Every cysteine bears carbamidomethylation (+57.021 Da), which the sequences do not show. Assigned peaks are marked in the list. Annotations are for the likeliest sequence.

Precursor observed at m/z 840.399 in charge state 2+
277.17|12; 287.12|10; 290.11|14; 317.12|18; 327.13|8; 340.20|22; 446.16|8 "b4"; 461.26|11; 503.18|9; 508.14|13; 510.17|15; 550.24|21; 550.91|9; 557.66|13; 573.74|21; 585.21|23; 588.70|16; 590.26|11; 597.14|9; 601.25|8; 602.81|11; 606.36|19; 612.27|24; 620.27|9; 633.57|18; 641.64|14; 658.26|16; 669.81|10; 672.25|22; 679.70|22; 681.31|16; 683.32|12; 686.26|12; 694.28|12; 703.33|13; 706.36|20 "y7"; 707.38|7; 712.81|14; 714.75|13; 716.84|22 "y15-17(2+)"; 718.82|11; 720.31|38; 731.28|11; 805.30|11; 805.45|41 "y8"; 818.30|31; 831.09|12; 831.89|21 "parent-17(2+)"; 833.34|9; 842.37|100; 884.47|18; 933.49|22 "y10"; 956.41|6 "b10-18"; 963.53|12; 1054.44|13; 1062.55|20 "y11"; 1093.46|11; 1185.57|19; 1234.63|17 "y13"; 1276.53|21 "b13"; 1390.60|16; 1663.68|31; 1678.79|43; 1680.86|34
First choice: DDNTATEGAVSSQLSGK - moderate
Observed mass: 1678.783 Da

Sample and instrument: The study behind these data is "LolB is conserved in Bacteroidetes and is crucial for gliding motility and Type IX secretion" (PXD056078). Sample organism: Flavobacterium johnsoniae. Protein digestion was performed with trypsin. Recorded on timsTOF Pro.